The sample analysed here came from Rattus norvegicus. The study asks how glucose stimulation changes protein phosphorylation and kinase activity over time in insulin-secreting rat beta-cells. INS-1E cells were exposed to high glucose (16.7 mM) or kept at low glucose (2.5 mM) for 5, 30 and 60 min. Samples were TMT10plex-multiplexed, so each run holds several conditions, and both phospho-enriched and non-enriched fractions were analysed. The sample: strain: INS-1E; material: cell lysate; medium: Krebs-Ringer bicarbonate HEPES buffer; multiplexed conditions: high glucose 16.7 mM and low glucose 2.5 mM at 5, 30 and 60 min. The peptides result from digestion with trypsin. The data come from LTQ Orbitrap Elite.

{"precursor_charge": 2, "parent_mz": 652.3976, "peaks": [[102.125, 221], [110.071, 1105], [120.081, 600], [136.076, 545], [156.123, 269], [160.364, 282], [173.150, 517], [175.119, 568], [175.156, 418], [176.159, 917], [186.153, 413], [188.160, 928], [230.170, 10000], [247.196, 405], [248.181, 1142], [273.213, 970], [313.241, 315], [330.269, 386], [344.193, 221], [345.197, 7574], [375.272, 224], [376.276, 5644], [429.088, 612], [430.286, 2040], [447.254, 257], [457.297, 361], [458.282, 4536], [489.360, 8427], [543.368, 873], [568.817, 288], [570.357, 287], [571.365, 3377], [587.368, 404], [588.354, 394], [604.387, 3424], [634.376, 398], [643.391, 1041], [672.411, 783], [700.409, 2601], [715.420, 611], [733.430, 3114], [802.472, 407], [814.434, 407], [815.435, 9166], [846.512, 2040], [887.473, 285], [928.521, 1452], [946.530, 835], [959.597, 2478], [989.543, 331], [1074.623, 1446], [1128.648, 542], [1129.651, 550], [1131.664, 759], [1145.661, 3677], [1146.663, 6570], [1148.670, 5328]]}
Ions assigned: 376.276: y1 +K(+229.16), 489.360: y2 +L, 604.387: y3 +D, 733.430: y4 +E, 846.512: y5 +L, 959.597: y6 +L, 345.197: b1 +(+229.16)-D, 458.282: b2 +L, 571.365: b3 +L, 700.409: b4 +E, 815.435: b5 +D, 928.521: b6 +L, 715.420: y4-H2O, 430.286: a2, 543.368: a3, 672.411: a4, 643.391: parent-H2O++, 230.170: whole tag
Potential peptides: {"(+229.16)-DLLEDLK(+229.16)": 0.90, "(+229.16)-DLIEDLK(+229.16)": 0.10}
Mass alone cannot separate the I and L versions.
Molecular formula: C53[13C]8H104N10[15N]2O18
Error: +0.4 ppm
Intensity explained: 67%
Cleavages seen: 6 of 6
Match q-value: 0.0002
Precursor neutral mass: 1302.781 Da
Order taken from the database: none